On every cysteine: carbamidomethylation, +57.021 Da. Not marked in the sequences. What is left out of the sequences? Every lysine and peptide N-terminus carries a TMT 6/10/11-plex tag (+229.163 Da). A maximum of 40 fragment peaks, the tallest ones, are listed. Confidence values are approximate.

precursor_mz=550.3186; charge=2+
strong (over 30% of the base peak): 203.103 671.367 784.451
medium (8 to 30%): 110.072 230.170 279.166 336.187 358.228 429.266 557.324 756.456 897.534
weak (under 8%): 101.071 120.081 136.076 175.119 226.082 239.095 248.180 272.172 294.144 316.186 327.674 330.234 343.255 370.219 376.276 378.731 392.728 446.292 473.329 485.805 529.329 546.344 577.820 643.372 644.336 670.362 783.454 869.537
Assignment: GAAQNIIPS - 98%
Modified residues: only the fixed ones
Chemical formula: C45[13C]4H83N12[15N]O15
Share of listed intensity explained: 79%
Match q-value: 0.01
Source protein: Glyceraldehyde-3-phosphate dehydrogenase (D7RF64)
Precursor neutral mass: 1098.623 Da
Cleavage: one end was not made by the enzyme
Order not fixed by the main ion series: G1-A2, P8-S9
Ions assigned: y2 = 203.103, y3 = 316.186, b2 = 358.228, b3 = 429.266, b4 = 557.324, b5 = 671.367, b6 = 784.451, b7 = 897.534, a2 = 330.234, a4 = 529.329, a5 = 643.372, a6 = 756.456, a7 = 869.537, immonium Q = 101.071, cleaved tag = 230.170

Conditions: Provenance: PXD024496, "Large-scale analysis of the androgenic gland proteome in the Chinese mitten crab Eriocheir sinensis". Organism of origin: Eriocheir sinensis. Proteome profiling of the androgenic gland of the Chinese mitten crab, part of a genome project that combined multiple omics to study sexual development. Androgenic gland samples from three crabs were analysed with no experimental groups. Sample details: material: androgenic gland. Protein cleavage by trypsin. Spectra from Q Exactive HF, fragmentation method HCD.